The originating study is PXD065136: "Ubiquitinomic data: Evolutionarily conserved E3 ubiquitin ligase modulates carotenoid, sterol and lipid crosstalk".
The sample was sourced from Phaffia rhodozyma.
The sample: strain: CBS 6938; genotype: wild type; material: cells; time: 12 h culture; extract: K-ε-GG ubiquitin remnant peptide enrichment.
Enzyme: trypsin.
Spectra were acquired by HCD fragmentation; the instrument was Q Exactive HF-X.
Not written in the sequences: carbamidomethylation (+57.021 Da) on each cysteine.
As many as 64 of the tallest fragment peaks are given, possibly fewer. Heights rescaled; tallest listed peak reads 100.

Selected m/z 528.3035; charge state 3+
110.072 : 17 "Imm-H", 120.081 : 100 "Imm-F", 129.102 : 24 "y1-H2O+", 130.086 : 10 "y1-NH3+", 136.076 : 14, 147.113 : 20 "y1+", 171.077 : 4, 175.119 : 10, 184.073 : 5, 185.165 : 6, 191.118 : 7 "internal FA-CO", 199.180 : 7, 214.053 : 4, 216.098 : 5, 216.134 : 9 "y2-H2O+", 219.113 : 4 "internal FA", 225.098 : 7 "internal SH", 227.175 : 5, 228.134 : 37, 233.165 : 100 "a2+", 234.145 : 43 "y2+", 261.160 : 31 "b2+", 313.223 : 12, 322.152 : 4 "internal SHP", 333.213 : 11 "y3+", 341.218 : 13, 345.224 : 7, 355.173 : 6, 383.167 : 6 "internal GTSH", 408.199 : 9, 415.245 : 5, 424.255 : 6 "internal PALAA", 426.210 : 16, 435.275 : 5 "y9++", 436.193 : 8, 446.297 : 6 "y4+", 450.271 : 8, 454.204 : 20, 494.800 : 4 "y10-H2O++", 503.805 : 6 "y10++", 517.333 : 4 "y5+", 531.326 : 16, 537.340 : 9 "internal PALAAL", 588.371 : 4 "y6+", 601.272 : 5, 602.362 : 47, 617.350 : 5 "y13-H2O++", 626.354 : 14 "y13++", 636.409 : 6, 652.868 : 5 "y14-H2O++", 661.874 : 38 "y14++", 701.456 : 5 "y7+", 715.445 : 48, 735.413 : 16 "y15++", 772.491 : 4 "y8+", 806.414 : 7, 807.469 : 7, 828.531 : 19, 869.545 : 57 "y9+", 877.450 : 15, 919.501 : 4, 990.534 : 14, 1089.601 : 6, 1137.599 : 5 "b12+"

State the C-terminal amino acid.
K, that is, lysine.

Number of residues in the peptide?
Its length is 16 residues.

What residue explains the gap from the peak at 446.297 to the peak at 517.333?
A residue mass of 71.037, that of alanine (A), matches the observed gap of 71.036.

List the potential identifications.
LFAGTSHPALAALVSK, probability 99%

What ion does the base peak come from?
The signal at m/z 120.081 is annotated Imm-F: the immonium ion of phenylalanine.